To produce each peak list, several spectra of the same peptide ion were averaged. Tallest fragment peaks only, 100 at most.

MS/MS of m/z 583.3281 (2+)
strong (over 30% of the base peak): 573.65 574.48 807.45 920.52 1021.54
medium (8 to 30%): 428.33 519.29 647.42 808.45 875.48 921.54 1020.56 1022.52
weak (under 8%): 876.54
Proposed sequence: [iTRAQ4plex]-TLC[Carbamidomethyl]EGVAK[iTRAQ4plex]
Chance of being right: 99%
Bonds covered: 4 of 7 | Species: Arabidopsis thaliana | Order not fixed by the main ion series: E4-A7
Labelled peaks: 519.29 b3, 574.48 parent-H2O++, 647.42 y5, 807.45 y6, 808.45 y6 isotope, 875.48 b7, 876.54 b7 isotope, 920.52 y7, 921.54 y7 isotope

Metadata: Organism(s): Arabidopsis thaliana. Acquired with CID fragmentation. Fragment m/z values are accurate only to about 0.5.